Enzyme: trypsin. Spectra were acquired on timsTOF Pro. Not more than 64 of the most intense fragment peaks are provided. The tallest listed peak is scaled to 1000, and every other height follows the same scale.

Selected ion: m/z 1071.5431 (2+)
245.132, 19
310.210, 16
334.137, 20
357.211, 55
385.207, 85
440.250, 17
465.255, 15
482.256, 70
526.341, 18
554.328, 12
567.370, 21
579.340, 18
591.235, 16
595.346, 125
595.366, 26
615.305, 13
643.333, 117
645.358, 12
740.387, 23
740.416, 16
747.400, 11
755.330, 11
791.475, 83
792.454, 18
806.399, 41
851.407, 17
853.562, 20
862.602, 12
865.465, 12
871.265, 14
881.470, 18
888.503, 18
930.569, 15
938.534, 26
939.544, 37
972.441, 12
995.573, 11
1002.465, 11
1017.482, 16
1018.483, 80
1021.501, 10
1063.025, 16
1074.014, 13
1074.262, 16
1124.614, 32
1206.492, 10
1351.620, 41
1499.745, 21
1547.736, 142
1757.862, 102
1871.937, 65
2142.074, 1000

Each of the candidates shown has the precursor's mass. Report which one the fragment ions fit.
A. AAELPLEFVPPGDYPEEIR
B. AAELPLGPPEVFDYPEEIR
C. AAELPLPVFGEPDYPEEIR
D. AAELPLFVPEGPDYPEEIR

The answer is AAELPLPVFGEPDYPEEIR, option C. Count the b and y ions that match: 8 for A, 8 for B, 14 for C and 11 for D.

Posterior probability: 99%
Interpreted peaks:
310.210	internal LPV
334.137	internal FGE
357.211	a4
385.207	b4
482.256	b5
595.346	b6
643.333	y5
791.475	b8
806.399	y6
938.534	b9
995.573	b10
1018.483	y8
1063.025	parent-NH3^2
1124.614	b11
1351.620	y11
1499.745	b14
1547.736	y13
1757.862	y15
2142.074	parent